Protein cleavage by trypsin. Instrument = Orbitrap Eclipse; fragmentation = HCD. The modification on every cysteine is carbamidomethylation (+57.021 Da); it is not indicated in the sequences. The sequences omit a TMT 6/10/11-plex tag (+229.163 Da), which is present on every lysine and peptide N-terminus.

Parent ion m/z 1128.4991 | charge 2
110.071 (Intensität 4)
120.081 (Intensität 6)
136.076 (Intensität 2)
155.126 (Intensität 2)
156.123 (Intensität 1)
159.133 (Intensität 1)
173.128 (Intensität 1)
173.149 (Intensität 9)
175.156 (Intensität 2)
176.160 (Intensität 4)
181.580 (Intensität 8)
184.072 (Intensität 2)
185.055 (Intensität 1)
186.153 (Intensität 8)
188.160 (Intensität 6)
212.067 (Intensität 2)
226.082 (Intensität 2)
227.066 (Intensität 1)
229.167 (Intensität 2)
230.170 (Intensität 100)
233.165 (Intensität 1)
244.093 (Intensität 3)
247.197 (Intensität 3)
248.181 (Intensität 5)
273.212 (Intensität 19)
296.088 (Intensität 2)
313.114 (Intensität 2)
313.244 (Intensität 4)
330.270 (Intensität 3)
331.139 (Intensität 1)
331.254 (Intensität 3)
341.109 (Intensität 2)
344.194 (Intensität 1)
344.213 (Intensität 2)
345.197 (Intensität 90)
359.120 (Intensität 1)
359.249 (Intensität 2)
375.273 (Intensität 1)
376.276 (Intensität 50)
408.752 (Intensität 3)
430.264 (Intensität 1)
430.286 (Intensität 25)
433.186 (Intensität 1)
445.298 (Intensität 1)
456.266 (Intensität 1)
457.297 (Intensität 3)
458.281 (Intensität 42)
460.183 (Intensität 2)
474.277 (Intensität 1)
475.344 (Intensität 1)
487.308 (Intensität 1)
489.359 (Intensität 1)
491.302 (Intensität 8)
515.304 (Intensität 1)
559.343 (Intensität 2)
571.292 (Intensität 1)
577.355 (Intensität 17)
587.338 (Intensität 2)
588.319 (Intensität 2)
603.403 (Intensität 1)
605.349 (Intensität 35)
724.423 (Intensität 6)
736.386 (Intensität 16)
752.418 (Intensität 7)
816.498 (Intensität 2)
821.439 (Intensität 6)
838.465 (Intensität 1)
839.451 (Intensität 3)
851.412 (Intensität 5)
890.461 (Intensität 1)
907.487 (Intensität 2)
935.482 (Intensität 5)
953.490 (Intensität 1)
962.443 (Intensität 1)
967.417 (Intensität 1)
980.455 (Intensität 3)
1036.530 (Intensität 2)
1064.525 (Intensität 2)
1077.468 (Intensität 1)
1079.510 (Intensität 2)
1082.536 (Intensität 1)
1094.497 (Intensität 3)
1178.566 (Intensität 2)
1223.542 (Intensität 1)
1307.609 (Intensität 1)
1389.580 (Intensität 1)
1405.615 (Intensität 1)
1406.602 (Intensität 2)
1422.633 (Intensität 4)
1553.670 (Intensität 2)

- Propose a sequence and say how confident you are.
  #1 DLFFS(ph)NENEDMNDK, high, 99%

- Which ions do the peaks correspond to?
  376.28 -> y1; 491.30 -> y2; 736.39 -> y4; 851.41 -> y5; 980.46 -> y6; 1094.50 -> y7; 1223.54 -> y8; 345.20 -> b1; 458.28 -> b2; 605.35 -> b3; 752.42 -> b4; 359.25 -> y1-NH3; 474.28 -> y2-NH3; 588.32 -> y3-NH3; 962.44 -> y6-H2O; 1077.47 -> y7-NH3; 1406.60 -> y10-H3PO4; 587.34 -> b3-H2O; 821.44 -> b5-H3PO4; 935.48 -> b6-H3PO4; 1064.53 -> b7-H3PO4; 1178.57 -> b8-H3PO4; 1307.61 -> b9-H3PO4; 1422.63 -> b10-H3PO4; 1553.67 -> b11-H3PO4; 430.29 -> a2; 577.36 -> a3; 724.42 -> a4; 1079.51 -> p-H3PO4++; 226.08 -> NE-H2O internal; 244.09 -> NE internal; 341.11 -> NED-H2O internal; 359.12 -> NED internal; 120.08 -> immonium F; 230.17 -> whole tag